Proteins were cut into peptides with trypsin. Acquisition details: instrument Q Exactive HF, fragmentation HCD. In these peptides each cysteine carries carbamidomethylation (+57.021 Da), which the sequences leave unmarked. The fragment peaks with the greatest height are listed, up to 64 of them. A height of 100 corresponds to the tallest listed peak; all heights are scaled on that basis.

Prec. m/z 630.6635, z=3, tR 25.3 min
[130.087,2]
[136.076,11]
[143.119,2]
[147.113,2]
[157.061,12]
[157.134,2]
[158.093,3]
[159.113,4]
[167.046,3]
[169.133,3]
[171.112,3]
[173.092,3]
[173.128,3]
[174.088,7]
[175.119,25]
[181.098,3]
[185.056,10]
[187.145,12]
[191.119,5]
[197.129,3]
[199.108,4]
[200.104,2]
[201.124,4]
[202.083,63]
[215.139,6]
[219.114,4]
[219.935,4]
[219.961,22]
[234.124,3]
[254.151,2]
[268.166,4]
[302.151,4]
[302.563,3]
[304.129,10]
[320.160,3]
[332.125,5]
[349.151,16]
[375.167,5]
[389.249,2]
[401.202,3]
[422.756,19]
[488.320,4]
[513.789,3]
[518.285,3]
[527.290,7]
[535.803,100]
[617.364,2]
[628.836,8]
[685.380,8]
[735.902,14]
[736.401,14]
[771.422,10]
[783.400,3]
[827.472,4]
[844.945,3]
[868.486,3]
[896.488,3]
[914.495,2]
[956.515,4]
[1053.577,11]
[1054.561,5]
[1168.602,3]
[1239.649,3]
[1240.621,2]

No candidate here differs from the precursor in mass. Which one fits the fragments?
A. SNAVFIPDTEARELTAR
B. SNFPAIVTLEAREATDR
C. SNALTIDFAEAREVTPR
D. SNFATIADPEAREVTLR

D - SNFATIADPEAREVTLR.

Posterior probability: 99%
Ions assigned: y1+ at 175.119, y3+ at 389.249, y4+ at 488.320, y5+ at 617.364, y7++ at 422.756, y9++ at 535.803, y11++ at 628.836, y12++ at 685.380, y13++ at 735.902, y14++ at 771.422, y15++ at 844.945, b2+ at 202.083, b3+ at 349.151, y1-NH3+ at 158.093, y7-NH3+ at 827.472, y8-NH3+ at 956.515, y9-NH3+ at 1053.577, y9-NH3++ at 527.290, y10-NH3+ at 1168.602, y11-NH3+ at 1239.649, b2-NH3+ at 185.056, b3-NH3+ at 332.125, a2+ at 174.088, internal-AT at 173.092, internal-VT-CO at 173.128, internal-TI-CO at 187.145, internal-FA-CO at 191.119, internal-TI-H2O at 197.129, internal-VT at 201.124, internal-TI at 215.139, internal-FA at 219.114, internal-FAT-H2O at 302.151, internal-FAT at 320.160, internal-TIAD at 401.202, y13++ isotope at 736.401